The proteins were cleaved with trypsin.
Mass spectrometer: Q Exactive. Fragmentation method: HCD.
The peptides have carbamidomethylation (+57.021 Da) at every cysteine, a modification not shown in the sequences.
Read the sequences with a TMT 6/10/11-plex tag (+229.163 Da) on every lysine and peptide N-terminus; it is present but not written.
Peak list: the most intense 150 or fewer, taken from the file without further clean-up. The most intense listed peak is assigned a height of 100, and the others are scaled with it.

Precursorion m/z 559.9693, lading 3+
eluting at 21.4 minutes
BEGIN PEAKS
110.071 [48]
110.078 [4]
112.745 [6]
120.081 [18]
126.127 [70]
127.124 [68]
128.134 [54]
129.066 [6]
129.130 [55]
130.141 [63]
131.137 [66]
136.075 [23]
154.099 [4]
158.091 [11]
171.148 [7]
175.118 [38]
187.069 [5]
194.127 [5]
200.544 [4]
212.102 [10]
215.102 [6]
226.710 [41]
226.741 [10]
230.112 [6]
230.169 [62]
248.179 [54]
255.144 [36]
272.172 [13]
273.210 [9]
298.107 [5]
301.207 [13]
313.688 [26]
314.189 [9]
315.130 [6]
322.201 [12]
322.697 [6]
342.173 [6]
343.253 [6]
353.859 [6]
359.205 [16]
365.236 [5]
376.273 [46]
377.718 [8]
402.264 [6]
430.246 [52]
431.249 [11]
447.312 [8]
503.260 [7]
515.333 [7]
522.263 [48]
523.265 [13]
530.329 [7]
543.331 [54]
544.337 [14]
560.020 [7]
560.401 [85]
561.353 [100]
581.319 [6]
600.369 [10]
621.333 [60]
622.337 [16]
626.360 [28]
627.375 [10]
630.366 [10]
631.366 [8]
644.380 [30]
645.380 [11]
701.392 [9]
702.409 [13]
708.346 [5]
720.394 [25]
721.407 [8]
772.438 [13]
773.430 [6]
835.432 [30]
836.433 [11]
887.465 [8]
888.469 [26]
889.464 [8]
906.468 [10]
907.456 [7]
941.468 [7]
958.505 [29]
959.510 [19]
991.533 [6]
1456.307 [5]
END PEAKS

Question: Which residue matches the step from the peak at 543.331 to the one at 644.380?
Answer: A residue mass of 101.048, that of threonine (T), matches the observed gap of 101.049.

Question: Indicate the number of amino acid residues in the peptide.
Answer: 13 residues.

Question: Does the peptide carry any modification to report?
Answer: None.

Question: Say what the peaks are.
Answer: 126.127 reporter, 127.124 reporter, 131.137 reporter, 130.141 reporter, 230.169 intact tag, 621.333 y5, 129.130 reporter, 543.331 b3, 128.134 reporter, 430.246 b2, 522.263 y4, 175.118 y1, 255.144 y2-NH3, 644.380 b4, 835.432 y7, 958.505 b7, 626.360 b4-H2O, 888.469 y8-H2O, 720.394 y6, 136.075 immonium Y, 959.510 b7 13C, 359.205 y3, 622.337 y5 13C, 544.337 b3 13C, 772.438 b5, 272.172 y2, 301.207 b1, 523.265 y4 13C, 645.380 b4 13C, 431.249 b2 13C, 836.433 y7 13C, 158.091 y1-NH3, 906.468 y8, 212.102 internal TQ-H2O, 273.210 a1, 721.407 y6 13C, 889.464 y8-H2O 13C, 941.468 b7-NH3, 515.333 a3, 230.112 internal TQ, 773.430 b5 13C, 342.173 y3-NH3, 215.102 internal DV, 315.130 internal QAD, 187.069 internal AD

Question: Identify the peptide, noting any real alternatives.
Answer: AELTQADVVYSPR
Posterior probability: 0.99